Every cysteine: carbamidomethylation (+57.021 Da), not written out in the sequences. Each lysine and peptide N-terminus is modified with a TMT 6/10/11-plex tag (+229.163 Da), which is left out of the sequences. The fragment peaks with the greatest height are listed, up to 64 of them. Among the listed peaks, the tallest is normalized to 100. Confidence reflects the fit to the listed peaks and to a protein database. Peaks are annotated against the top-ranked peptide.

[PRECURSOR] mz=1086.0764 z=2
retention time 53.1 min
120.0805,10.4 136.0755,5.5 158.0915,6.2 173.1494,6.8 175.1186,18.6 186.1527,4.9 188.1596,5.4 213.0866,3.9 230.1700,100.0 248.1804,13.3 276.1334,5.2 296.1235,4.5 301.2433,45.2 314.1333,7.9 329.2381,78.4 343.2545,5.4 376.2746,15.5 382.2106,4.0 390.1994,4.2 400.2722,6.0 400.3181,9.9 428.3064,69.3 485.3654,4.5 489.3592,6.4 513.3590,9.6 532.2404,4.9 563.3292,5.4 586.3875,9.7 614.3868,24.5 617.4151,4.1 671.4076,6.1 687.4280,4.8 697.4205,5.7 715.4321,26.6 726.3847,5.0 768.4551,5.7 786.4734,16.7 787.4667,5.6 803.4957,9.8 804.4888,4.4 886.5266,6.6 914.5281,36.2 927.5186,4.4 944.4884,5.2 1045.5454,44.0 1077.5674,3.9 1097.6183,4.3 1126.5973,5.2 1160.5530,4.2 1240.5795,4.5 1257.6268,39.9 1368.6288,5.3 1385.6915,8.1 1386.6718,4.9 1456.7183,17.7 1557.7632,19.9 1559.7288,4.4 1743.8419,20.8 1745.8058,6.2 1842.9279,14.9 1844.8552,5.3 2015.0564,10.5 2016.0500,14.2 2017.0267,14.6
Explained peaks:
m/z 175.1186: y1+
m/z 563.3292: y4+
m/z 726.3847: y5+
m/z 944.4884: y7+
m/z 1045.5454: y8+
m/z 1257.6268: y10+
m/z 1385.6915: y11+
m/z 1456.7183: y12+
m/z 1557.7632: y13+
m/z 1743.8419: y14+
m/z 1842.9279: y15+
m/z 329.2381: b1+
m/z 428.3064: b2+
m/z 614.3868: b3+
m/z 715.4321: b4+
m/z 786.4734: b5+
m/z 914.5281: b6+
m/z 1126.5973: b8+
m/z 158.0915: y1-NH3+
m/z 1240.5795: y10-NH3+
m/z 697.4205: b4-H2O+
m/z 768.4551: b5-H2O+
m/z 301.2433: a1+
m/z 400.3181: a2+
m/z 586.3875: a3+
m/z 1077.5674: p-NH3++
m/z 213.0866: int PD
m/z 276.1334: int FQ
m/z 296.1235: int PDT-H2O
m/z 314.1333: int PDT
m/z 532.2404: int PDTFA
m/z 120.0805: imm. F
m/z 136.0755: imm. Y
m/z 230.1700: intact tag
Peptide matches:
1. VVWTAQPDTFAYFQLR [confident]
Modified residues: only the fixed ones
Elemental formula: C101[13C]4H152N23[15N]O26
Theoretical neutral mass: 2170.1414 Da
Explained intensity: 77%
Bonds covered: 11 of 15
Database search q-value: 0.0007
Species: Homo sapiens
Measured neutral mass: 2170.138 Da
Stretches of unproven order: P7-D8, F10-A11, F13-L15

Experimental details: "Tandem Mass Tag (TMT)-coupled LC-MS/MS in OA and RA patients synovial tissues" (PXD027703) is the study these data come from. organism=Homo sapiens. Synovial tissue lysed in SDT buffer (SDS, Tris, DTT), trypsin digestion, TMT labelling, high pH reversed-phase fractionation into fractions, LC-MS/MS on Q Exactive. Sample details: run type: fraction series; material: synovial tissue; mixed groups: rheumatoid arthritis pools and osteoarthritis pools; extract: high pH reversed-phase peptide fraction. Peptides were generated by digestion with trypsin. The mass spectrometer used was Q Exactive, with HCD as the fragmentation method.